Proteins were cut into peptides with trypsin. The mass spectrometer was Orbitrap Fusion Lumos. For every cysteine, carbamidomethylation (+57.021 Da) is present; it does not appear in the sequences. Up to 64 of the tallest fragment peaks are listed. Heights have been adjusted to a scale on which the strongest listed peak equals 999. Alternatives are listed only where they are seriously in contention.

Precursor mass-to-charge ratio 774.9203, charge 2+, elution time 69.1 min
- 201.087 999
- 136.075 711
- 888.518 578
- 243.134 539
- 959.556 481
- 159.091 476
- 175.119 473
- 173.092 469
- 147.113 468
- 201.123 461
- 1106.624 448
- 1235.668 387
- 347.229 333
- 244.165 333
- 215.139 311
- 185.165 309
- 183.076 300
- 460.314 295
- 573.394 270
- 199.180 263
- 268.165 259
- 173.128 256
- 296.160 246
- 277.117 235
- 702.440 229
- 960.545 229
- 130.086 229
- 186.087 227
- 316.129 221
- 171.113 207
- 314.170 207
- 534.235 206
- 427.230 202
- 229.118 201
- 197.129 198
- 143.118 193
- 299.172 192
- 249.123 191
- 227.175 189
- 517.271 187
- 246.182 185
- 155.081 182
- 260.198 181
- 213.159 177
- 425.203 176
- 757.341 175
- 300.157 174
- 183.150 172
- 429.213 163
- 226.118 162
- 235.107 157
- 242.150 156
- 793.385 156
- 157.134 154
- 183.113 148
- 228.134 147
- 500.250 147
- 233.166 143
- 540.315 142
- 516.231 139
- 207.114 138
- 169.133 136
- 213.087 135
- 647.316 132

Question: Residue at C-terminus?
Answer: Lysine, symbol K.

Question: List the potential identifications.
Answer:
1. EAIEFAWELLTVK (secure, 99%)

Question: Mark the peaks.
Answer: y1 = 147.113; y2 = 246.182; y3 = 347.229; y4 = 460.314; y5 = 573.394; y6 = 702.440; y7 = 888.518; y8 = 959.556; y9 = 1106.624; y10 = 1235.668; b2 = 201.087; b3 = 314.170; y1-NH3 = 130.086; b2-H2O = 183.076; b3-H2O = 296.160; b4-H2O = 425.203; a2 = 173.092; WEL internal = 429.213; AWEL internal = 500.250; EFAW internal = 534.235; immonium W = 159.091

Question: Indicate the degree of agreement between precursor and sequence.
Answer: Calculated m/z: 774.9190; error: +1.6 ppm.